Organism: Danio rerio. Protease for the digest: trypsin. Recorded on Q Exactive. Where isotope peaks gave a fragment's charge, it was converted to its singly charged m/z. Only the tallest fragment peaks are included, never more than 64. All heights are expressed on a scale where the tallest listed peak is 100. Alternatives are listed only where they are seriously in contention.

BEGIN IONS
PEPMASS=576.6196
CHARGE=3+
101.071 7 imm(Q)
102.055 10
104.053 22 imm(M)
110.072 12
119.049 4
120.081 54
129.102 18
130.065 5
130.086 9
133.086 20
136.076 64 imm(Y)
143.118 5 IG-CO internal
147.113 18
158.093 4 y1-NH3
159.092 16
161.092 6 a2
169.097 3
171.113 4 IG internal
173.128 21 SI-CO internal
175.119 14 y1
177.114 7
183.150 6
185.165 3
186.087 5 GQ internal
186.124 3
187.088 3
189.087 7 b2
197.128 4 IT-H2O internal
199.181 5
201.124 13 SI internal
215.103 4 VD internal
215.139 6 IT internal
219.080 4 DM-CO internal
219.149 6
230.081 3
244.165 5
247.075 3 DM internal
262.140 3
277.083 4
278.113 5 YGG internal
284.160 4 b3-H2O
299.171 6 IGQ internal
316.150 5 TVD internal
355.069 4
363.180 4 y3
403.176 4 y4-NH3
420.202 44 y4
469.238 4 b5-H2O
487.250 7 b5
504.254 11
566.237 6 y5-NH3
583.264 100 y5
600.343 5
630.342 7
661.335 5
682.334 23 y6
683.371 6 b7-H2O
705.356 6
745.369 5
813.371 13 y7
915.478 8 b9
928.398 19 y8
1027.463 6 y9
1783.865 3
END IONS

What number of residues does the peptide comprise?
A total of 16 residues.

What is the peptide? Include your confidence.
- TSIGQITVDMVYGGMR, probability 0.99

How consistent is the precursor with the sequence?
Calculated m/z: 576.6200; error: -0.7 ppm.